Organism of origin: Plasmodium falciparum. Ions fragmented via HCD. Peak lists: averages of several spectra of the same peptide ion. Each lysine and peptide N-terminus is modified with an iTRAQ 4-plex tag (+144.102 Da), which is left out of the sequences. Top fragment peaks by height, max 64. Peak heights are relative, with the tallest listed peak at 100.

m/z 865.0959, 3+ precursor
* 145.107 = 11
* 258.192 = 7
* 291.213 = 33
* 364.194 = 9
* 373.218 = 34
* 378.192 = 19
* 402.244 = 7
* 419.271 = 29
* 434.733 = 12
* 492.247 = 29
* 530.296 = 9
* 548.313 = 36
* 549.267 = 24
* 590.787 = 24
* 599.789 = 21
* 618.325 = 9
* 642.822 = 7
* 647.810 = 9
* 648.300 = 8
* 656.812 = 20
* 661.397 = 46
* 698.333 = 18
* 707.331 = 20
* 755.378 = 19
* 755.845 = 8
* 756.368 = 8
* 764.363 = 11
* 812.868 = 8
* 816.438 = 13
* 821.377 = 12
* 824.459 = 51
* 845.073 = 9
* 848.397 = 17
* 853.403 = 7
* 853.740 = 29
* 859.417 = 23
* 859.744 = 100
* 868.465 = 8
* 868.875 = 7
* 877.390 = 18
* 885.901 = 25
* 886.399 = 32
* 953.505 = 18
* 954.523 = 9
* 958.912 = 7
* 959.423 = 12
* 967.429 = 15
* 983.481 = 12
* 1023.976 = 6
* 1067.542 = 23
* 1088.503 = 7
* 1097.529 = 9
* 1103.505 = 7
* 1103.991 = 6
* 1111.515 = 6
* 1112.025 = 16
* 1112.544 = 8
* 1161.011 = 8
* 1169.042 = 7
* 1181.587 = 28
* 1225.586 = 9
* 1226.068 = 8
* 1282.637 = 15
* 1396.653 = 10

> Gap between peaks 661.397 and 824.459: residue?
A residue mass of 163.063, that of tyrosine (Y), matches the observed gap of 163.062.

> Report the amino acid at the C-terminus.
Lysine, written K.

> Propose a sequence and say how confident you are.
INGTSHLDNTNTNNEYLEQK
Posterior probability: 99%

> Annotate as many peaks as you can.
{"145.107": "whole tag", "258.192": "b_1+", "291.213": "y_1+", "402.244": "y_2-NH3+", "419.271": "y_2+", "530.296": "b_4+", "548.313": "y_3+", "590.787": "b_10-NH3++", "647.810": "b_11-NH3++", "661.397": "y_4+", "698.333": "b_12-NH3++", "824.459": "y_5+", "859.417": "precursor-NH3+++", "953.505": "y_6+", "954.523": "y_6+ M+1", "1023.976": "y_16-NH3++", "1067.542": "y_7+", "1111.515": "y_18++", "1112.025": "y_18++ M+1", "1112.544": "y_18++ M+2", "1181.587": "y_8+", "1282.637": "y_9+"}

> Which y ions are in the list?
y1, y2, y3, y4, y5, y6, y7, y8, y9 and y18.

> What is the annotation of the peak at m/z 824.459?
The signal at m/z 824.459 corresponds to y_5+, namely the last 5 residues (YLEQK), charge 1+.